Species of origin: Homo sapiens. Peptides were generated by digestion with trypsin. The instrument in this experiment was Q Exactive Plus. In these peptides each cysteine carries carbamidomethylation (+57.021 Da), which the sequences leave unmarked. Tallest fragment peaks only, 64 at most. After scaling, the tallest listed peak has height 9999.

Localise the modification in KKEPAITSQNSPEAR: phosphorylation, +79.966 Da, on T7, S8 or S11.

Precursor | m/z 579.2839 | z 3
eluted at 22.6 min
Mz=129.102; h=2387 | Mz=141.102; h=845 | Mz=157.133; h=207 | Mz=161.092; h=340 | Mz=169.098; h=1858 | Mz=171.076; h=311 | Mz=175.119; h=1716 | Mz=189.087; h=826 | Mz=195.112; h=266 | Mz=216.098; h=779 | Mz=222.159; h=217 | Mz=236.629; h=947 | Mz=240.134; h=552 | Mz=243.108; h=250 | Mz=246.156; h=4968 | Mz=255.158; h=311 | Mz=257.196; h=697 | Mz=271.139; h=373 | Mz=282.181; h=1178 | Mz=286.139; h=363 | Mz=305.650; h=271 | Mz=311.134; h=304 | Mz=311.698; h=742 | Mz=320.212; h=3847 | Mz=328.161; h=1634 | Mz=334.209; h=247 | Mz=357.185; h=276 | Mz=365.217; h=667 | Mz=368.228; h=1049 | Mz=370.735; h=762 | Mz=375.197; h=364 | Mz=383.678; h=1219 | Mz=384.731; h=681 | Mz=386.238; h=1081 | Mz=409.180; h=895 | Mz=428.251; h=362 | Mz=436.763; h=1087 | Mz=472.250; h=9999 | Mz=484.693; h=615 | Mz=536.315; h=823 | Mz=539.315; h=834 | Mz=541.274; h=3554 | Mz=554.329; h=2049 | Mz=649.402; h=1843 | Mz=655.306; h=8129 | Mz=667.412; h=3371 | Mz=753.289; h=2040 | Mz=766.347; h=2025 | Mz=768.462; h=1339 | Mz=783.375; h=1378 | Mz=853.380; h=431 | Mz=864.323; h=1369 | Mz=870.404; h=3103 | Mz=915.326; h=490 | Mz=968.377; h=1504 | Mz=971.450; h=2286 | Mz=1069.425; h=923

There is a fit between b8++ at 428.251 and y6 at 753.289 and S11, and none between b8++ at 428.251 and y6 at 753.289 and S8. Modification at S11 explains y6 at 753.289, b7 at 768.462 and y8 at 968.377; modification at T7 does not. Position of the modification: S11. Written out: KKEPAITSQNS[+79.9663]PEAR.

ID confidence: very high
Ion assignments:
129.102	b2++
141.102	internal PA-CO
161.092	internal TS-CO
169.098	internal PA
171.076	internal TS-H2O
175.119	y1
189.087	internal TS
216.098	internal SQ
236.629	y4++
243.108	internal QN
246.156	y2
257.196	b2
271.139	y5-H3PO4++
282.181	internal PAI
328.161	y6-H3PO4++
334.209	b6++
357.185	y3-H2O
368.228	b3-H2O
375.197	y3
384.731	b7++
386.238	b3
428.251	b8++
472.250	y4
484.693	y8++
536.315	b5-H2O
541.274	y5-H3PO4
554.329	b5
649.402	b6-H2O
655.306	y6-H3PO4
667.412	b6
753.289	y6
768.462	b7
783.375	y7-H3PO4
864.323	y7-NH3
870.404	y8-H3PO4
968.377	y8
971.450	y9-H3PO4
1069.425	y9